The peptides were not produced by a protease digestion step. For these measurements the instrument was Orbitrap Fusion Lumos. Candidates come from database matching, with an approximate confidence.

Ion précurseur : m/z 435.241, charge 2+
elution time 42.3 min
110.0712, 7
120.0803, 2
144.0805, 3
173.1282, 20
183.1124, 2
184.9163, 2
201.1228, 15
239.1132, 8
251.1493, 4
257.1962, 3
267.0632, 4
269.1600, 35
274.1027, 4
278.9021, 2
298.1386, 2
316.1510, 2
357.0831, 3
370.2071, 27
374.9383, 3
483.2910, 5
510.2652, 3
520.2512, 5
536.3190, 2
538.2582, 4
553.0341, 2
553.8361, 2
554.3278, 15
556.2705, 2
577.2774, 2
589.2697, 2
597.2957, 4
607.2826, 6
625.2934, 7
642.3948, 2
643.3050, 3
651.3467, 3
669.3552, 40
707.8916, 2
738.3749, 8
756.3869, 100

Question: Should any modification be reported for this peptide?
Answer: The answer is no.

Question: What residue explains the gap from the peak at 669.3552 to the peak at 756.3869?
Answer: The gap equals 87.0317 and corresponds to serine (S), which has a residue mass of 87.0320.

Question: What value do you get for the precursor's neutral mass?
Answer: 868.467 Da. Working: subtract the proton mass 1.00728 from the m/z, then multiply by 2.

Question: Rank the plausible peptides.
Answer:
1. ISDAITHL, secure

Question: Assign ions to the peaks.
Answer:
ion	m/z
y2	269.1600
y3	370.2071
y4	483.2910
y5	554.3278
y6	669.3552
y7	756.3869
b2	201.1228
b3	316.1510
b7	738.3749
y2-H2O	251.1493
y5-H2O	536.3190
y6-H2O	651.3467
b2-H2O	183.1124
b3-H2O	298.1386
a2	173.1282
int(TH)	239.1132
int(SDA)	274.1027
Imm-H	110.0712

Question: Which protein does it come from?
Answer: CCR4-NOT transcription complex subunit 10 (CNOT10, Q9H9A5), residues 587 to 594.

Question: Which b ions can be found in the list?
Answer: b2, b3 and b7.